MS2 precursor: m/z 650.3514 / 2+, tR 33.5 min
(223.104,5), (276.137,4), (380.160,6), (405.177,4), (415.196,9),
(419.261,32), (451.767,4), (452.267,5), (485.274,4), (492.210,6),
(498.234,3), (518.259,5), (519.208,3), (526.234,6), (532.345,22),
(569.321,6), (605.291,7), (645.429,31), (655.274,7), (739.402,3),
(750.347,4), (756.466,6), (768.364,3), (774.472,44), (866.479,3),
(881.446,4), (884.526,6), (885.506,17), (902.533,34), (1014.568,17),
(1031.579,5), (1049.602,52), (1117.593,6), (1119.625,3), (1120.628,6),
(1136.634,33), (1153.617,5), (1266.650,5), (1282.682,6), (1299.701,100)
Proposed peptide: YSFQELIK[Carbamidomethyl]SK
Estimated confidence: favoured
Could also be: YSFQELIKSK[Carbamidomethyl], outside chance
The peaks do not settle the modification site.
Precursor neutral mass: 1298.688 Da
Explained peaks, assuming the first: 419.261 -> y3 +K[Carbamidomethyl]SK; 532.345 -> y4 +I; 645.429 -> y5 +L; 774.472 -> y6 +E; 902.533 -> y7 +Q; 451.767 -> y7^2; 1049.602 -> y8 +F; 1136.634 -> y9 +S; 526.234 -> b4; 655.274 -> b5 +E; 768.364 -> b6 +L; 881.446 -> b7 +I; 756.466 -> y6-18; 884.526 -> y7-18; 885.506 -> y7-17; 1031.579 -> y8-18; 1119.625 -> y9-17; 380.160 -> b3-18; 750.347 -> b6-18; 223.104 -> a2; 498.234 -> a4; 1299.701 -> parent; 276.137 -> int(FQ); 405.177 -> int(FQE); 492.210 -> int(SFQE); 518.259 -> int(FQEL)

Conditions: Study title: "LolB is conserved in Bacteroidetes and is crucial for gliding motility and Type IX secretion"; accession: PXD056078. The analysed material came from Flavobacterium johnsoniae. Peptides were produced with trypsin as the protease. Spectra were acquired on timsTOF Pro.